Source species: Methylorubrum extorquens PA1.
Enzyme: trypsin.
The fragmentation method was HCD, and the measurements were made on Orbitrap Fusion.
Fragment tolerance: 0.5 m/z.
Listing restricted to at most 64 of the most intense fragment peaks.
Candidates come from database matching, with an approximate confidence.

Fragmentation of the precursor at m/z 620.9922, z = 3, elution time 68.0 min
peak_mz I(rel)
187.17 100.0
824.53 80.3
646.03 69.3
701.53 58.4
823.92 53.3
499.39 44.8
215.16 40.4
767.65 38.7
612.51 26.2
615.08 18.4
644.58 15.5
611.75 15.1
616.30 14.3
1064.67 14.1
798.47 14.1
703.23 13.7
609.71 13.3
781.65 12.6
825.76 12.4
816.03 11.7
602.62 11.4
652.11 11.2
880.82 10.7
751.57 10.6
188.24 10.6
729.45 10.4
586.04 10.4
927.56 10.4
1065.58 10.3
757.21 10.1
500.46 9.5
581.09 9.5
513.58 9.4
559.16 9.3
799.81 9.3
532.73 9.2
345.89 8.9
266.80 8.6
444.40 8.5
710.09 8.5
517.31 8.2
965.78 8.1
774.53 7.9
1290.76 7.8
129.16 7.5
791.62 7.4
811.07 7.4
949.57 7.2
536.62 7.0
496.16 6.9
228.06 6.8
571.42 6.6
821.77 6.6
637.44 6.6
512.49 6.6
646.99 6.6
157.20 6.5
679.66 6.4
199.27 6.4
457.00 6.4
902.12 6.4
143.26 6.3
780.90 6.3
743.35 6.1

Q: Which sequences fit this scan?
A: TLLDQPEHEWLPQVR (prob. 0.99)

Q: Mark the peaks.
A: {"157.20": "y1-18", "187.17": "a2", "215.16": "b2", "499.39": "y4", "500.46": "y4 M+1", "532.73": "y8(2+) or b9(2+)", "571.42": "b5", "612.51": "y5", "615.08": "precursor-18(3+)", "646.03": "y10(2+)", "710.09": "y11(2+)", "767.65": "y12(2+)", "798.47": "y6", "823.92": "y13(2+)", "880.82": "y14(2+)", "927.56": "y7", "1064.67": "y8", "1065.58": "y8 M+1", "1290.76": "y10"}

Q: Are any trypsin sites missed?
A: It has none.

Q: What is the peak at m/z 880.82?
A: The ion observed at m/z 880.82 is y14(2+). It represents the last 14 residues (LLDQPEHEWLPQVR), charge 2+.